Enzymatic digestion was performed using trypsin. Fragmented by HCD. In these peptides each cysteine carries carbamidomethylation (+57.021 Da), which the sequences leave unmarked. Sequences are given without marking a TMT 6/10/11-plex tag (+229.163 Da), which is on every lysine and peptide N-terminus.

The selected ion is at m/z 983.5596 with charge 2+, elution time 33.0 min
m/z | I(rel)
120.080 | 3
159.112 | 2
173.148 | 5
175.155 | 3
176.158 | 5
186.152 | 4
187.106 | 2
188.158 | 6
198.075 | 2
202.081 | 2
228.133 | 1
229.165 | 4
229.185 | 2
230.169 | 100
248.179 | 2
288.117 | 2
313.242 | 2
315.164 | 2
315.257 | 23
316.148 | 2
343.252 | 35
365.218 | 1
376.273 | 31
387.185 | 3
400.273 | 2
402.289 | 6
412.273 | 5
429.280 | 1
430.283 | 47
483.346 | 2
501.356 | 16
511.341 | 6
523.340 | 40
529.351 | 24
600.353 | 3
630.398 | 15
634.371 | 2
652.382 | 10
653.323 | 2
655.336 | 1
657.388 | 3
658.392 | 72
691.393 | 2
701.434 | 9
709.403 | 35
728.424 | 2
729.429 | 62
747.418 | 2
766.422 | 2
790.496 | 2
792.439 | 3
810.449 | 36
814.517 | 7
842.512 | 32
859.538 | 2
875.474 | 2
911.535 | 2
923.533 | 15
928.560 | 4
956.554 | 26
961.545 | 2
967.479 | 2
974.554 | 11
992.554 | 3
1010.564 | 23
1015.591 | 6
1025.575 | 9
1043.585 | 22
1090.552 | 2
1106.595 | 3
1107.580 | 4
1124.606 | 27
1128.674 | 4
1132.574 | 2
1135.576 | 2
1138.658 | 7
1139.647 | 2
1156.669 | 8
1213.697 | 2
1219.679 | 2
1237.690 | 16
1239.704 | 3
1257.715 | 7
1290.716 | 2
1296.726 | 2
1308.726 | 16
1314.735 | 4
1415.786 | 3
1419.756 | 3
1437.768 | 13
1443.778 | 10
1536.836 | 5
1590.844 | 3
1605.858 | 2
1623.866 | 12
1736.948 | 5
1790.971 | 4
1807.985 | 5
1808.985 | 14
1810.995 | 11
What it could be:
- LSVEALNSLTGEFK, 99%
Mods: only the fixed ones
Theoretical neutral mass: 1965.1188 Da
Precursor error: -7.2 ppm
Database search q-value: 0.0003
Measured neutral mass: 1965.105 Da
Fragment matches:
cleaved tag: 230.169
b4: 658.392
b5: 729.429
b2: 430.283
y2: 523.340
y5: 810.449
y4: 709.403
b1: 343.252
b6: 842.512
y1: 376.273
y8: 1124.606
b7: 956.554
b3: 529.351
a1: 315.257
y7: 1010.564
b8: 1043.585
y9: 1237.690
y10: 1308.726
a3: 501.356
y6: 923.533
a4: 630.398
y11: 1437.768
y13: 1623.866
prec-H2O(2+): 974.554
b12: 1443.778
y3: 652.382
b8-H2O: 1025.575
a5: 701.434
b9: 1156.669
a6: 814.517
b10: 1257.715
b9-H2O: 1138.658
a2: 402.289
b3-H2O: 511.341
a8: 1015.591
b2-H2O: 412.273
y12: 1536.836
y8-NH3: 1107.580
a7: 928.560
b11: 1314.735
a9: 1128.674
y5-H2O: 792.439
SVEA internal: 387.185
immonium F: 120.080
a12: 1415.786
b13: 1590.844
y11-H2O: 1419.756
y7-H2O: 992.554
y8-H2O: 1106.595
b10-H2O: 1239.704
y3-H2O: 634.371
y13-H2O: 1605.858
SVE internal: 316.148
b11-H2O: 1296.726
SV internal: 187.106
SV-CO internal: 159.112
LNS internal: 315.164
y9-H2O: 1219.679
y10-H2O: 1290.716
TGE internal: 288.117
y4-H2O: 691.393
b9-NH3: 1139.647
NS internal: 202.081
LN internal: 228.133